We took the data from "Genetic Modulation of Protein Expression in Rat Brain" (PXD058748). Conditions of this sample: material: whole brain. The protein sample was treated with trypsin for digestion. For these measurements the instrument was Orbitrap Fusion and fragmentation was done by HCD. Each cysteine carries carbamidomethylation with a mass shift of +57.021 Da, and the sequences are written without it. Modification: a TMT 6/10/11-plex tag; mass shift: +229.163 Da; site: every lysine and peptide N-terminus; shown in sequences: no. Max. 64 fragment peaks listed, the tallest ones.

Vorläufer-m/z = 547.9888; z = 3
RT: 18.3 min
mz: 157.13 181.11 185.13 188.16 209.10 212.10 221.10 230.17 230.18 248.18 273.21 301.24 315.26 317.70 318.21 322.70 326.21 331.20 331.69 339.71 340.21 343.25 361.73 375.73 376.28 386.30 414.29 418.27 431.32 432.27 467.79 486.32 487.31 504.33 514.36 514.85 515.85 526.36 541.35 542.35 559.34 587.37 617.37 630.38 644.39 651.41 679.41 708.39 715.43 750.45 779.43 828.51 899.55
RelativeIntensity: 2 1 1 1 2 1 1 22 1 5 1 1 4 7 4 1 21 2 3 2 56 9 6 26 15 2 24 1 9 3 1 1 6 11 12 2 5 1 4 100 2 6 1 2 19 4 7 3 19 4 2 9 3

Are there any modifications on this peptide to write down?
Yes; oxidation on M9.

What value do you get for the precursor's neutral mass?
1640.945 Da. Working: subtract the proton mass 1.00728 from the m/z, then multiply by 3.

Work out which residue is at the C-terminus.
The residue is lysine (K).

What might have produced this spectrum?
LAQHALAGM(+15.99)QK
Certainty: 0.99

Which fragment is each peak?
| m/z | ion |
|---|---|
| 157.13 | int(AL-CO) |
| 181.11 | int(HA-CO) |
| 185.13 | int(AL) |
| 209.10 | int(HA) |
| 230.17 | intact tag |
| 315.26 | a1 |
| 331.20 | b4-H2O 2+ |
| 331.69 | b4-NH3 2+ |
| 340.21 | b4 2+ |
| 343.25 | b1 |
| 375.73 | b5 2+ |
| 376.28 | y1 |
| 386.30 | a2 |
| 414.29 | b2 |
| 432.27 | b6 2+ |
| 467.79 | b7 2+ |
| 486.32 | y2-H2O |
| 487.31 | y2-NH3 |
| 504.33 | y2 |
| 514.36 | a3 |
| 542.35 | b3 |
| 587.37 | y3-CH4SO |
| 644.39 | y4-CH4SO |
| 651.41 | a4 |
| 679.41 | b4 |
| 708.39 | y4 |
| 715.43 | y5-CH4SO |
| 750.45 | b5 |
| 779.43 | y5 |
| 828.51 | y6-CH4SO |
| 899.55 | y7-CH4SO |